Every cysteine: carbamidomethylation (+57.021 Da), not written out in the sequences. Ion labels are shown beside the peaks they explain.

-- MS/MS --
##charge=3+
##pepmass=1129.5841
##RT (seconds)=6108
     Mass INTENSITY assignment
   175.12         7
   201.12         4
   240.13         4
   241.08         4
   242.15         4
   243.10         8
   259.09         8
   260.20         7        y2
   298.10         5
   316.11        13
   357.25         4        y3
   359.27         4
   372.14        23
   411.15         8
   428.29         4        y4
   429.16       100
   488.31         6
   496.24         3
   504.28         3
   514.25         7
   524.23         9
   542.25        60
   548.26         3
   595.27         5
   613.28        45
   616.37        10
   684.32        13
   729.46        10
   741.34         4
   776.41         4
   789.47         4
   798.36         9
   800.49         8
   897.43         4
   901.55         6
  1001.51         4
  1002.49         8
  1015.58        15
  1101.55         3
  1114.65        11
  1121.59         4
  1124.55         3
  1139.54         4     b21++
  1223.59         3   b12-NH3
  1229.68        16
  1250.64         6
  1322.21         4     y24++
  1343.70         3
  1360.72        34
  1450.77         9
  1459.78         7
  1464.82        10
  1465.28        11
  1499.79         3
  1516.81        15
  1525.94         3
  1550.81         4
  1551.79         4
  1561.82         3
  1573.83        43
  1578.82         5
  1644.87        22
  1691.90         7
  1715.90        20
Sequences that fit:
1. DSQKPTSPLQSAGDHLEEELDLLLNLDAPIK (0.60)
Measured neutral mass: 3385.730 Da

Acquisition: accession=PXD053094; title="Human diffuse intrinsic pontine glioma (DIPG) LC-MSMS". Sample source (organism): Homo sapiens. Experimental condition: material: anti-Flag immunoprecipitate from whole-cell lysate; extract: Flag affinity pull-down, SDS-PAGE gel bands. Digestion protease: trypsin. Spectra were acquired by HCD fragmentation; the instrument was Q Exactive HF.